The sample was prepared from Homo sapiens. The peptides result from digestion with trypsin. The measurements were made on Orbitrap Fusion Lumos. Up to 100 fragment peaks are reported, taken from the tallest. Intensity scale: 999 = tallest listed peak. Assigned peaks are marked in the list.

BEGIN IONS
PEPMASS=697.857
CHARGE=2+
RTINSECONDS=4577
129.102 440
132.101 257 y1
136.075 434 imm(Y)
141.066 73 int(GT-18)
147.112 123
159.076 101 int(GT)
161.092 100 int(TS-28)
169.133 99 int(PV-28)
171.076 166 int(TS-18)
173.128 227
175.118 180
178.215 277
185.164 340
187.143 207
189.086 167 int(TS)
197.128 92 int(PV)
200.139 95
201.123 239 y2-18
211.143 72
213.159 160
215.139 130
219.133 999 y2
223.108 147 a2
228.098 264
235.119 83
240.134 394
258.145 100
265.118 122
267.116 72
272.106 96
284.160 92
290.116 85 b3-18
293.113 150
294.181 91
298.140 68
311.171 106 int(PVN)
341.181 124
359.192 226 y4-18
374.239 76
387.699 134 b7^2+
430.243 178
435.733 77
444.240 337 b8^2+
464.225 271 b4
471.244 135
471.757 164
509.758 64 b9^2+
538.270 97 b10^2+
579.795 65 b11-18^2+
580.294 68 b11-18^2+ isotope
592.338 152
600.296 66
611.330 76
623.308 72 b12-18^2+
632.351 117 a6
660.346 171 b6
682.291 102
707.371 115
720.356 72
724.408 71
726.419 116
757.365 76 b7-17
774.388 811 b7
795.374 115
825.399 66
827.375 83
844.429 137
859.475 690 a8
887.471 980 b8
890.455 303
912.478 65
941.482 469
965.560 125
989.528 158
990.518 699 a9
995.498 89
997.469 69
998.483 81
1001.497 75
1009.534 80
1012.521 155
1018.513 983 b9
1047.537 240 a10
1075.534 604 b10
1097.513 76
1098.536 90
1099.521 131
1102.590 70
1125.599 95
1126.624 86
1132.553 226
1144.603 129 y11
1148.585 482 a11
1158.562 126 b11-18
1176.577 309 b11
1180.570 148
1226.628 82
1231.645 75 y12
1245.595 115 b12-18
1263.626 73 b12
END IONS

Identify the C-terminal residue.
Leucine or isoleucine, i.e. L/I.

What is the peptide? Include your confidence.
1) YSGRPVNLMGTSL (99%)

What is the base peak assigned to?
The peak at m/z 219.133 comes from y2, that is, the last 2 residues (SL), charge 1+.

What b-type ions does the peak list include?
b4, b6, b7, b8, b9, b10, b11 and b12.

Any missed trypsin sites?
No site was missed.